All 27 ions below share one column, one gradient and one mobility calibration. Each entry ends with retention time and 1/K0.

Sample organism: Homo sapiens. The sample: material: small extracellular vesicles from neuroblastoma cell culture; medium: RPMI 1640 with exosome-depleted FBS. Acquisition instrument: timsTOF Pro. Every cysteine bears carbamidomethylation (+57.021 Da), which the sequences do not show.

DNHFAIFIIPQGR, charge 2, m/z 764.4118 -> 1/K0 1.026, RT 42.7 min
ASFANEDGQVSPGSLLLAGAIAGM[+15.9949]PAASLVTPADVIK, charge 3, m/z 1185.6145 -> 1/K0 1.150, RT 58.5 min
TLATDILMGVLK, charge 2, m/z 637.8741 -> 1/K0 0.949, RT 54.9 min
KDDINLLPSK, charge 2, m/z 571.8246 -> 1/K0 0.895, RT 21.6 min
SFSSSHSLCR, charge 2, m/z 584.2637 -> 1/K0 0.892, RT 10.4 min
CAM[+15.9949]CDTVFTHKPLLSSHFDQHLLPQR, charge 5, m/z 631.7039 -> 1/K0 0.898, RT 31.3 min
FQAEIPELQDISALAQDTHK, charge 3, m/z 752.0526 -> 1/K0 1.005, RT 46.7 min
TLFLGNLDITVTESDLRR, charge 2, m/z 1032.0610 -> 1/K0 1.299, RT 46.1 min
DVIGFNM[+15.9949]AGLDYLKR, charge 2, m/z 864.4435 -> 1/K0 1.118, RT 38.6 min
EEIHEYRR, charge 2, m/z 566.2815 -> 1/K0 0.877, RT 8.9 min
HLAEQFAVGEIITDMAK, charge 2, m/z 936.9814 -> 1/K0 1.147, RT 45.4 min
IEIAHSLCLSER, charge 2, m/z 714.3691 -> 1/K0 1.013, RT 26.8 min
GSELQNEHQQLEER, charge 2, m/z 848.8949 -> 1/K0 1.081, RT 12.4 min
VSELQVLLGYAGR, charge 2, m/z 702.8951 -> 1/K0 0.959, RT 48.4 min
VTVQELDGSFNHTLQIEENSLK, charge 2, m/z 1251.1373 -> 1/K0 1.307, RT 44.6 min
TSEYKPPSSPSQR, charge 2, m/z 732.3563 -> 1/K0 0.983, RT 10.3 min
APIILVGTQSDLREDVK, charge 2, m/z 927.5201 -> 1/K0 1.183, RT 32.6 min
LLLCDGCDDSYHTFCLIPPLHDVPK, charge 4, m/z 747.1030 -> 1/K0 0.981, RT 45.6 min
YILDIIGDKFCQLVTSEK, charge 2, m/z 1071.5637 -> 1/K0 1.277, RT 53.8 min
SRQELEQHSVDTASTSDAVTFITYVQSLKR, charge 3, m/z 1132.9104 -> 1/K0 1.285, RT 41.1 min
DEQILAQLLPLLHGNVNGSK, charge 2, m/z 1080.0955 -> 1/K0 1.235, RT 54.4 min
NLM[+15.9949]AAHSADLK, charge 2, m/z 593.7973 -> 1/K0 0.956, RT 10.7 min
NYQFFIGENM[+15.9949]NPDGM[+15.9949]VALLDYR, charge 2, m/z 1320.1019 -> 1/K0 1.300, RT 48.4 min
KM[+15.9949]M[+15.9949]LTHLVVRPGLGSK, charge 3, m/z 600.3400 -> 1/K0 0.866, RT 16.3 min
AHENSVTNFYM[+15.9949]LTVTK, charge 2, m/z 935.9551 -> 1/K0 1.159, RT 30.7 min
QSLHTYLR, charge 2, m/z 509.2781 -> 1/K0 0.859, RT 13.9 min
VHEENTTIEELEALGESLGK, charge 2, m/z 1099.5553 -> 1/K0 1.230, RT 47.7 min